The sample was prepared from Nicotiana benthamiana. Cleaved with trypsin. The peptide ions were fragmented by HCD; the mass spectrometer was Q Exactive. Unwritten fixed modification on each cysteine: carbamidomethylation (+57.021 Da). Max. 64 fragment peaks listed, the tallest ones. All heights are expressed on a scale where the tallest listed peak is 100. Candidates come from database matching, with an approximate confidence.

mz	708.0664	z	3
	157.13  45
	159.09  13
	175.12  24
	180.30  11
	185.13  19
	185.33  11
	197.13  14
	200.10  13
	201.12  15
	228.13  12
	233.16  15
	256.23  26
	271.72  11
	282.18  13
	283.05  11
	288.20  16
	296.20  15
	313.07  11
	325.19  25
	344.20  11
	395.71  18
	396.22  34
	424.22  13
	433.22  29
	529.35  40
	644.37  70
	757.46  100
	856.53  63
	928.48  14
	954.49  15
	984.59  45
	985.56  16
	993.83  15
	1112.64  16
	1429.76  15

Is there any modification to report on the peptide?
Modifications to report: none.

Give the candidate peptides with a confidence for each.
AIPVQAIESTGAQVLDQILR [almost certain]

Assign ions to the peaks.
y_1: 175.12
y_2: 288.20
y_4: 529.35
y_5: 644.37
y_6: 757.46
y_7: 856.53
y_8: 984.59
y_10: 1112.64
y_13: 1429.76
b_2: 185.13
b_3: 282.18
a_2: 157.13
internal PV: 197.13
internal QA: 200.10
internal PVQ: 325.19
internal PVQA: 396.22

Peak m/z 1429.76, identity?
It is y_13 at m/z 1429.76: the last 13 residues (ESTGAQVLDQILR), charge 1+.

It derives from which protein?
Uncharacterized protein LOC104216095 (LOC104216095, A0A1U7VHI0, Nicotiana sylvestris), residues 196 to 215; it is shared, with other genes numbering 1.

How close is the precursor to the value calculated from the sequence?
Taking 708.0671 as the calculated m/z, the error equals -0.9 ppm.

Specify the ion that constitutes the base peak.
m/z: 757.46 | Ion: y_6 | Description: the last 6 residues (LDQILR), charge 1+